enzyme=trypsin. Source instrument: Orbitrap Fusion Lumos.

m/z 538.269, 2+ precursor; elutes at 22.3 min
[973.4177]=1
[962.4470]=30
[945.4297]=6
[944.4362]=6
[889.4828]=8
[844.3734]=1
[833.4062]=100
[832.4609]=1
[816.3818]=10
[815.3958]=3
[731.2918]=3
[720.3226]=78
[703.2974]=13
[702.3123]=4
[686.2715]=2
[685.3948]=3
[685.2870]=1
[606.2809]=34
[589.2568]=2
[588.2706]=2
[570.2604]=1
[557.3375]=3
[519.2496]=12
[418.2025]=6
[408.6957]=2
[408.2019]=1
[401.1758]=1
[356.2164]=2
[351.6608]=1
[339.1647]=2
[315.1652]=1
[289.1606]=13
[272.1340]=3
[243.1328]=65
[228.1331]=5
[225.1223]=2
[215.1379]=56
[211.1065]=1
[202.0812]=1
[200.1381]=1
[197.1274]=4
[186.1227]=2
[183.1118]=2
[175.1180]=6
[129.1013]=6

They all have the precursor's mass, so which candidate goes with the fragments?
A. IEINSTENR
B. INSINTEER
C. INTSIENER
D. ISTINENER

A

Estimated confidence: 99%
Peak annotations: 175.1180 (y1), 200.1381 (int IN-28), 202.0812 (int NS), 215.1379 (a2), 225.1223 (b2-18), 228.1331 (int IN), 243.1328 (b2), 272.1340 (y2-17), 289.1606 (y2), 315.1652 (int INS), 351.6608 (y6-18(2+)), 356.2164 (b3), 401.1758 (y3-17), 408.2019 (y7-18(2+)), 408.6957 (y7-17(2+)), 418.2025 (y3), 519.2496 (y4), 588.2706 (y5-18), 589.2568 (y5-17), 606.2809 (y5), 702.3123 (y6-18), 703.2974 (y6-17), 720.3226 (y6), 815.3958 (y7-18), 816.3818 (y7-17), 833.4062 (y7), 944.4362 (y8-18), 945.4297 (y8-17), 962.4470 (y8)